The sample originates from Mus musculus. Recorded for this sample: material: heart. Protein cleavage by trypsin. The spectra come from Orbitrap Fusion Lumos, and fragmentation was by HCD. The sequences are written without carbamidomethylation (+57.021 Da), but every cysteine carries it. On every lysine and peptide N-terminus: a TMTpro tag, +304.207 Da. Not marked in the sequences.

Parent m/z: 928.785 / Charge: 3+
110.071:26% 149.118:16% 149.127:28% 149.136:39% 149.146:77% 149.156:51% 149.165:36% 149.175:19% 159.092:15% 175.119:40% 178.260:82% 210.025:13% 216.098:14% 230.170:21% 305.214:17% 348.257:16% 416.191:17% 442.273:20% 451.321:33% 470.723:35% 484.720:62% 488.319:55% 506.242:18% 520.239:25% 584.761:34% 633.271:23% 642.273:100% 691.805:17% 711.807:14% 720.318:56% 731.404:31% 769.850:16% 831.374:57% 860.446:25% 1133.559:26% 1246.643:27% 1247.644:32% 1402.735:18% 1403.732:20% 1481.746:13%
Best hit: HNCDHAEDVGVICLEGADLSLR (high)
Elemental formula: C109[13C]7H187N33[15N]2O40S2
Explained intensity: 59%
Backbone bonds with an ion: 14 of 21
Species: Mus musculus
Neutral mass: 2783.333 Da
Residues the ladder does not order: N2-D4, C13-L14, G16-D18, L19-L21
Ion assignments:
mz,ion
110.071,Imm-H
175.119,y1
305.214,tag ion
416.191,b4²⁺
442.273,b1
484.720,b5²⁺
488.319,y4
520.239,b6²⁺
584.761,b7²⁺
633.271,b8-H2O²⁺
642.273,b8²⁺
691.805,b9²⁺
711.807,b10-NH3²⁺
720.318,b10²⁺
731.404,y7
769.850,b11²⁺
831.374,b4
860.446,y8
1133.559,y10
1246.643,y11
1247.644,y11 M+1
1402.735,y13
1403.732,y13 M+1